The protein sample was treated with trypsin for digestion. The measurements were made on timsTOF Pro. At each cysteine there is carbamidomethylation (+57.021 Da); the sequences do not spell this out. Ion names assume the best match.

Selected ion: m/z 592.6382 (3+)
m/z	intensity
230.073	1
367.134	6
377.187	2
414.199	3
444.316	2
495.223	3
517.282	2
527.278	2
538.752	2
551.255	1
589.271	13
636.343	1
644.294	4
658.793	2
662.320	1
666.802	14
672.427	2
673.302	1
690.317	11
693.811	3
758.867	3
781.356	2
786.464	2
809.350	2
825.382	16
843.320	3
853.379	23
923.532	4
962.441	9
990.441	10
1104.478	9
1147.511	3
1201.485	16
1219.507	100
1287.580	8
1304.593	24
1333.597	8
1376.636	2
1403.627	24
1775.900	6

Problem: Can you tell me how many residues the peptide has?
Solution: Peptide length = 15 residues.

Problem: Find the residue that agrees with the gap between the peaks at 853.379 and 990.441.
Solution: Delta = 137.062; match: histidine (H) (residue mass 137.059).

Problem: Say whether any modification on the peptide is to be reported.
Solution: Nope.

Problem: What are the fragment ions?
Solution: 444.32: y4; 672.43: y6; 786.46: y7; 923.53: y8; 377.19: b3; 589.27: b5; 690.32: b6; 853.38: b7; 990.44: b8; 1104.48: b9; 1219.51: b10; 666.80: b11^2+; 1403.63: b12; 758.87: b13^2+; 1201.49: b10-18; 693.81: b12-17^2+; 662.32: a6; 825.38: a7; 962.44: a8; 1775.90: precursor; 367.13: HND internal; 414.20: NDIA internal

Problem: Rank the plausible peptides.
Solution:
1. GYRPDTYHNDIALLK - very high, 99%

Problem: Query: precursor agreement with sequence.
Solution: Computed m/z 592.6407, giving -4.2 ppm error.

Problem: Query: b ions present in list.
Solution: b3, b5, b6, b7, b8, b9, b10, b11, b12 and b13.

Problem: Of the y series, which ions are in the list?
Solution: y4, y6, y7 and y8.